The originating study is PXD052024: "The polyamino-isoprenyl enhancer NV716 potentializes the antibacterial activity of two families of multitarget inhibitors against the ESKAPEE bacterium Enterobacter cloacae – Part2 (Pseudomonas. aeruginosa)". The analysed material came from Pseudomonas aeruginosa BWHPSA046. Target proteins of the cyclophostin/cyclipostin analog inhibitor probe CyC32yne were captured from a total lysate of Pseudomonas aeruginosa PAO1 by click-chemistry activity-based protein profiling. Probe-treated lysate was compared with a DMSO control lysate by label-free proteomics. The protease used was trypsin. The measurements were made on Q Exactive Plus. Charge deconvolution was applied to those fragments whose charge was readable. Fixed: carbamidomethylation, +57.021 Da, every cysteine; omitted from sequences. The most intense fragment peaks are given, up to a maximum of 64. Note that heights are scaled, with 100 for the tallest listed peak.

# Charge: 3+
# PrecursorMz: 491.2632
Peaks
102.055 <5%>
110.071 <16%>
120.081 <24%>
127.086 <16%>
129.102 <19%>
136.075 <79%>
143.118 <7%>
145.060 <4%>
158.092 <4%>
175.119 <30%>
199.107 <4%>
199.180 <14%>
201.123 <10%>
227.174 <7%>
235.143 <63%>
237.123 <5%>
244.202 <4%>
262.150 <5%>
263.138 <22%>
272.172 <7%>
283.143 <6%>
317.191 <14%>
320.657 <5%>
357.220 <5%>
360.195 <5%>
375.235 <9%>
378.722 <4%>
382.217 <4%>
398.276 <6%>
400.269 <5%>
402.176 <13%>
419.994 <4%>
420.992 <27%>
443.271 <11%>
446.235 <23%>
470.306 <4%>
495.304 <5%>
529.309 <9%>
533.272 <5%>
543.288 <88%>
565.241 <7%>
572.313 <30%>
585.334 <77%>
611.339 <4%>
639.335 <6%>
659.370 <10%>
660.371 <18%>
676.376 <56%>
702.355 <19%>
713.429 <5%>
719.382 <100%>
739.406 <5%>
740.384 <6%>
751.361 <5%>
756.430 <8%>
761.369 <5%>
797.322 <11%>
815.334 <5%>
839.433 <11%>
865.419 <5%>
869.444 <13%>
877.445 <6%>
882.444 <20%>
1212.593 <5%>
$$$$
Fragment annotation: y1 +R 175.12 | y2 +S 262.15 | y3 +I 375.24 | y6 +GLD 660.37 | b3 +RPQ 382.22 | b4 +I 495.30 | b8 869.44 | y1-17 158.09 | y3-18 357.22 | y4-17(2+) 237.12 | y5-18 585.33 | immonium E 102.06
Best hit: RPQISTEGLDISR (prob. 90%)
Mods: none
Formula: C61H106N20O22
Explained intensity: 17%
Cleavages seen: 7 of 12
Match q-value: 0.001
Neutral mass: 1470.768 Da